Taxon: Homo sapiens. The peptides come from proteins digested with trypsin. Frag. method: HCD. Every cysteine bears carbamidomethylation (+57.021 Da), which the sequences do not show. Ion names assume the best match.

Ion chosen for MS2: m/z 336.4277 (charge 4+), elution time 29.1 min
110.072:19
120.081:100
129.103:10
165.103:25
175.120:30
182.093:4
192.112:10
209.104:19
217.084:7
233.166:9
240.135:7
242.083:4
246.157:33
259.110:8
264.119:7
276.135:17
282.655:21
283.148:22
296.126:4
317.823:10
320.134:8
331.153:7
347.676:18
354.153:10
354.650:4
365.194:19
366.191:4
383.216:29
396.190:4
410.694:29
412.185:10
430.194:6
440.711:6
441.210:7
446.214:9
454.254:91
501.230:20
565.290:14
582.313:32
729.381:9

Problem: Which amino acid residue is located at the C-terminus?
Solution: Arginine (R)

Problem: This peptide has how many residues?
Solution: A total of 12 residues.

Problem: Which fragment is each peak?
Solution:
175.120,y1
246.157,y2
383.216,y3
192.112,y3++
454.254,y4
582.313,y5
729.381,y6
365.194,y6++
430.194,b4
501.230,b5
366.191,y3-NH3
565.290,y5-NH3
283.148,y5-NH3++
412.185,b4-H2O
217.084,a2
209.104,internal AH
276.135,internal FQ
110.072,Imm-H
120.081,Imm-F

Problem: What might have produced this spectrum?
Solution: DEKGALFQAHAR, 99%